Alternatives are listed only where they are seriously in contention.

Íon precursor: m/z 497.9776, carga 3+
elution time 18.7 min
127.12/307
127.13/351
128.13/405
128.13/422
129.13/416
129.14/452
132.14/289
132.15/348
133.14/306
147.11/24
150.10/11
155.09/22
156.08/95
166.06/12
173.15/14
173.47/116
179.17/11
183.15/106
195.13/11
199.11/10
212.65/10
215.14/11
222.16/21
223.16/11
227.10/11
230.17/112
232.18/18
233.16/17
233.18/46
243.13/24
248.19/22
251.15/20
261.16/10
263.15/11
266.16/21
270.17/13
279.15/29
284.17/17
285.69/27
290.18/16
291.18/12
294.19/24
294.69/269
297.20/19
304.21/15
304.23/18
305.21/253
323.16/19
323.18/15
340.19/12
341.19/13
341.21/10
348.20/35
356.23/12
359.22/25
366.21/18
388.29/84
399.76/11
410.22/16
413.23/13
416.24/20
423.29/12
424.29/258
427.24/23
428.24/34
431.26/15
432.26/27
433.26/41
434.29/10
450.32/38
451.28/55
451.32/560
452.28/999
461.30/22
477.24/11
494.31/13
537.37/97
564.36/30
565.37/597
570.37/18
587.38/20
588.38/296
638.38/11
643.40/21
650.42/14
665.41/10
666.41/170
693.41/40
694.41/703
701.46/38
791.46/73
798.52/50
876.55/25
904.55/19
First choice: (itraq8)-FLEPIHK(itraq8) - 0.99
Monoisotopic mass: 1490.9071 Da | Precursor error: +2.6 ppm | Source protein: Cytochrome c peroxidase, mitochondrial (CCP1, P00431) | Protein positions: 158-164 | Measured neutral mass: 1490.911 Da
Fragment assignments:
- 199.11: int(EP-CO)
- 215.14: int(LE-CO)
- 223.16: int(IH-CO)
- 227.10: int(EP)
- 243.13: int(LE)
- 251.15: int(IH)
- 294.69: y2++
- 305.21: intact tag
- 340.19: int(LEP)
- 348.20: int(PIH)
- 399.76: y4++
- 424.29: a1
- 434.29: y1-NH3
- 451.32: y1
- 452.28: b1
- 477.24: int(EPIH)
- 537.37: a2
- 565.37: b2
- 570.37: y2-H2O
- 588.38: y2
- 666.41: a3
- 694.41: b3
- 701.46: y3
- 791.46: b4
- 798.52: y4
- 876.55: a5
- 904.55: b5

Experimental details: Taxonomy: Saccharomyces cerevisiae. Digestion protease: trypsin. MS2 fragmentation method: HCD.